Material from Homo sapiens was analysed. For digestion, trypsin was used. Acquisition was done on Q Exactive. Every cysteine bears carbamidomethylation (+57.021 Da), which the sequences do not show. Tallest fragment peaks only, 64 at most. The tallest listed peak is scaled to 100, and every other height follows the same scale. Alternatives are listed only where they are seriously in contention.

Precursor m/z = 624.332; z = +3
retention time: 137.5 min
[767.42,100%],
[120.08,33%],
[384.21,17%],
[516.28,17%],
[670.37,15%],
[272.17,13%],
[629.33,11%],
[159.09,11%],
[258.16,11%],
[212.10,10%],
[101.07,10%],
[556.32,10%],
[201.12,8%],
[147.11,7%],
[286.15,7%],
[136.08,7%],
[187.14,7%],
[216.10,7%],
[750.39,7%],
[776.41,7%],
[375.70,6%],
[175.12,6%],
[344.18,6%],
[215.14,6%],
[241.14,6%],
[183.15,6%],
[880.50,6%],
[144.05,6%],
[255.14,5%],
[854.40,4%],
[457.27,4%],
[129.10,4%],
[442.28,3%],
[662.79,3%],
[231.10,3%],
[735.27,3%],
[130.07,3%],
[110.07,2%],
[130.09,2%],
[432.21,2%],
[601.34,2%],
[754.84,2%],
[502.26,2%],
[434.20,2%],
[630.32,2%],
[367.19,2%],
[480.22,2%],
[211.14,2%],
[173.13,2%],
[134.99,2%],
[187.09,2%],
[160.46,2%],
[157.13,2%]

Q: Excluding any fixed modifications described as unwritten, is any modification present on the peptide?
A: No, none.

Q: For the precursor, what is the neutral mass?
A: From (m/z − 1.00728) × 3 we get 1869.974 Da.

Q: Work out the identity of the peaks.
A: 101.07: Imm-Q, 120.08: Imm-F, 159.09: Imm-W, 173.13: int. VT-28, 175.12: y1, 183.15: int. IP-28, 201.12: int. VT, 211.14: int. IP, 212.10: int. PN, 216.10: int. SQ, 231.10: int. TE, 255.14: y2-17, 258.16: a2, 272.17: y2, 286.15: b2, 344.18: int. TEI, 375.70: y7-17^2, 384.21: y7^2, 442.28: y4, 556.32: y5, 601.34: a5, 629.33: b5, 670.37: y6, 750.39: y7-17, 767.42: y7, 880.50: y8

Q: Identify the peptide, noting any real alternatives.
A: WVTEIFSQIPNNGLPR
Certainty: 99%
Alternative assignments: nothing close

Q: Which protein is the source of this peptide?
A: Nardilysin (NRDC, O43847), residues 395 to 410.